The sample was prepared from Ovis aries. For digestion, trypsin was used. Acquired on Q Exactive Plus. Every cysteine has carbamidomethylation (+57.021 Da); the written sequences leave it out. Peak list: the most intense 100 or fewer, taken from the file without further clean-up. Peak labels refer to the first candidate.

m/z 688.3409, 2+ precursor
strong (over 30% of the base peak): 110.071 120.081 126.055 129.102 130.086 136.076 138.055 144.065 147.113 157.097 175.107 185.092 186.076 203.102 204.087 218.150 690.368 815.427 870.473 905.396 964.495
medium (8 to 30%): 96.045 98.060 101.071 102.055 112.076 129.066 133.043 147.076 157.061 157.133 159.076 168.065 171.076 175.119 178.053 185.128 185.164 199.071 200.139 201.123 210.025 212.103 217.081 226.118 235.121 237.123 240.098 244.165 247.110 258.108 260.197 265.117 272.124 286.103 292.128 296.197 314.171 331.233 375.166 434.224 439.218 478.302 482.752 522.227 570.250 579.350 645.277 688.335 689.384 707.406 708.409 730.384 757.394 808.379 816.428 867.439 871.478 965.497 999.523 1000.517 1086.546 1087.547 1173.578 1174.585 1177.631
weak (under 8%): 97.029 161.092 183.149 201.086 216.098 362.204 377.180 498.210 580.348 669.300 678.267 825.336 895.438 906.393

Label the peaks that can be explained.
* 147.113 = y1 +K
* 218.150 = y2 +A
* 331.233 = y3 +I
* 478.302 = y4 +F
* 579.350 = y5 +T
* 707.406 = y6 +Q
* 870.473 = y7 +Y
* 999.523 = y8 +E
* 1086.546 = y9 +S
* 1173.578 = y10 +S
* 203.102 = b2 +TT
* 129.102 = y1-H2O
* 130.086 = y1-NH3
* 200.139 = y2-H2O
* 201.123 = y2-NH3
* 185.092 = b2-H2O
* 272.124 = b3-H2O
* 175.107 = a2
* 688.335 = p(2+)
* 362.204 = int TFI
* 377.180 = int QTF
* 101.071 = Q immonium
* 102.055 = E immonium
* 120.081 = F immonium
* 136.076 = Y immonium
* 580.348 = y5 13C
* 708.409 = y6 13C
* 871.478 = y7 13C
* 1087.547 = y9 13C
* 1174.585 = y10 13C

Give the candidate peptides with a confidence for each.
{"TTSSEYQTFIAK": 0.99}

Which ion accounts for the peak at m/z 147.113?
m/z 147.113 corresponds to y1, i.e. the last residue (K), charge 1+.

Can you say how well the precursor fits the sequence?
The m/z should be 688.3406 in theory, so the error is +0.4 ppm.

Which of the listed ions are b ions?
b2.